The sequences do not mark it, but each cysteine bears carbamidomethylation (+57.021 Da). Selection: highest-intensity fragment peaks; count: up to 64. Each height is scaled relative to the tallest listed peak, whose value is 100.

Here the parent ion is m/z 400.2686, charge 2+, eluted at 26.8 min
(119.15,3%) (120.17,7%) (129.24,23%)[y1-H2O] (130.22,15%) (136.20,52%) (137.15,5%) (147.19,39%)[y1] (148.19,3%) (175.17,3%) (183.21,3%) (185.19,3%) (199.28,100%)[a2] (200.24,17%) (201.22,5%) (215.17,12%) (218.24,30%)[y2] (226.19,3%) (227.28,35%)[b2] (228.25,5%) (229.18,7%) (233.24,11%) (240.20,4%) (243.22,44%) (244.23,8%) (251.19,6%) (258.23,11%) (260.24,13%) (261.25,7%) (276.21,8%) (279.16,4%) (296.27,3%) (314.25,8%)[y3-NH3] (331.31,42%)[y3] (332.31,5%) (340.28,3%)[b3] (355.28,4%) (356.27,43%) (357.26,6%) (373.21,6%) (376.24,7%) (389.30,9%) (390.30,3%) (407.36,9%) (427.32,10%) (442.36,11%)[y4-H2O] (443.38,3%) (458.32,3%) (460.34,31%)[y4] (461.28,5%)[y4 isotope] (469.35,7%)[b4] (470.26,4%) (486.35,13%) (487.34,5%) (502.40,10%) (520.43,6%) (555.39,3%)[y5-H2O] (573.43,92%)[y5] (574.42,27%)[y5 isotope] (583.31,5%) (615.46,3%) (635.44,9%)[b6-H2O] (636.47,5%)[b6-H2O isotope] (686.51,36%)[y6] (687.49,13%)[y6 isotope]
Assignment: LLIELAK
Reliability: 99%
Formula: C38H70N8O10
Calculated mass: 798.5215 Da
Intensity explained: 56%
Bonds covered: 6 of 6
Protein: Lysine--tRNA ligase (lysS, A9A261)
Organism: Nitrosopumilus maritimus

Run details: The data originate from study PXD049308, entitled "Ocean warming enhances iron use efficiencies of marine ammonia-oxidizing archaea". Sampled organism(s): Nitrosopumilus maritimus SCM1. Protein cleavage by trypsin. The instrument was Orbitrap Fusion. Fragments were measured at unit resolution, so match them within 0.5 m/z.